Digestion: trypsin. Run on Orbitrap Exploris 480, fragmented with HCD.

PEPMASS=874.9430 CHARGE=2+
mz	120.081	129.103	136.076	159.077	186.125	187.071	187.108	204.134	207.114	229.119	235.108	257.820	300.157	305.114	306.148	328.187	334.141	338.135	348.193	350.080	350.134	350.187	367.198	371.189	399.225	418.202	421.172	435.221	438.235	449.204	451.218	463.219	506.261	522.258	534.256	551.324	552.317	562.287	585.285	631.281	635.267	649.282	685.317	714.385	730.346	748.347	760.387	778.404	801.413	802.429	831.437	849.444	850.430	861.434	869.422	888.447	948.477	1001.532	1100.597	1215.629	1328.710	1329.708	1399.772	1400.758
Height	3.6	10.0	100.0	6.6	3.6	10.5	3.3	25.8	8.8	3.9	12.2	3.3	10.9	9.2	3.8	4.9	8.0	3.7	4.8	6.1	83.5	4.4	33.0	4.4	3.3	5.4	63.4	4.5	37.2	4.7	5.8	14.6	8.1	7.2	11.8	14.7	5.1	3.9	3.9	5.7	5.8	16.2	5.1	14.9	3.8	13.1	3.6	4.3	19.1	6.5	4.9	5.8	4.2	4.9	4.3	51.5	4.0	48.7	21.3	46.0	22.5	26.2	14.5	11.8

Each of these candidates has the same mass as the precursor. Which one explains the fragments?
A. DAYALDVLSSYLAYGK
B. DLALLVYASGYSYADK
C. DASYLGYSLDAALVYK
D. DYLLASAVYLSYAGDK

DAYALDVLSSYLAYGK, candidate A.

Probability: 99%
Peak identities:
m/z 204.134: y2
m/z 367.198: y3
m/z 438.235: y4
m/z 551.324: y5
m/z 714.385: y6
m/z 801.413: y7
m/z 888.447: y8
m/z 1001.532: y9
m/z 1100.597: y10
m/z 1215.629: y11
m/z 1328.710: y12
m/z 187.071: b2
m/z 350.134: b3
m/z 421.172: b4
m/z 534.256: b5
m/z 649.282: b6
m/z 748.347: b7
m/z 861.434: b8
m/z 129.103: y1-H2O
m/z 186.125: y2-H2O
m/z 187.108: y2-NH3
m/z 730.346: b7-H2O
m/z 159.077: a2
m/z 506.261: a5
m/z 207.114: internal AY-CO
m/z 229.119: internal LD
m/z 235.108: internal AY
m/z 300.157: internal ALD
m/z 328.187: internal LDV
m/z 338.135: internal SSY
m/z 348.193: internal YAL
m/z 399.225: internal ALDV
m/z 435.221: internal SYLA
m/z 451.218: internal LSSY
m/z 463.219: internal YALD
m/z 136.076: imm Y
m/z 1329.708: y12 M+1